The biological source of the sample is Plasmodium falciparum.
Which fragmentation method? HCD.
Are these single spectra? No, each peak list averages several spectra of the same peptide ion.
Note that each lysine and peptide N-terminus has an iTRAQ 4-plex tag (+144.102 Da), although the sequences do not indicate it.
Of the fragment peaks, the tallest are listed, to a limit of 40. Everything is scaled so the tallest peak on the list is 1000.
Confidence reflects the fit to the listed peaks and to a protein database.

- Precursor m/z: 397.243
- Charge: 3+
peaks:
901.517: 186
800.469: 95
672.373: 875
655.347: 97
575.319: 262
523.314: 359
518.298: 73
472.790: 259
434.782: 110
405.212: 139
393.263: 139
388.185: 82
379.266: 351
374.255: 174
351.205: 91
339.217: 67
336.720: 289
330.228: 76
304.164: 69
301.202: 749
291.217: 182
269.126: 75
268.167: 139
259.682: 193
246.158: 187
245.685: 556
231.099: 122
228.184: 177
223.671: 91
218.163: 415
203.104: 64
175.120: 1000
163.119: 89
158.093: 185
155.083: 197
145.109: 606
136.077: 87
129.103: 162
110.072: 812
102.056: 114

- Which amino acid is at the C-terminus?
  R = arginine.

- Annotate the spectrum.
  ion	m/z
immonium E	102.056
tag ion	145.109
internal PG	155.083
y1-17	158.093
y1	175.120
internal TE-28	203.104
a1	218.163
internal TE	231.099
b1	246.158
b2(2+)	259.682
internal PGL	268.167
y2	304.164
b4(2+)	336.720
y3-17	388.185
b5(2+)	393.263
y3	405.212
b6-18(2+)	434.782
y7(2+)	472.790
y4	518.298
y5	575.319
y6-17	655.347
y6	672.373

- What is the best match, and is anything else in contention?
  TKPGLTER - 99%

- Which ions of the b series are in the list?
  b1, b2, b4 and b5.

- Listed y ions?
  y1, y2, y3, y4, y5, y6 and y7.

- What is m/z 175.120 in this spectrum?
  The peak at m/z 175.120 is assigned to y1, which represents the last residue (R), charge 1+.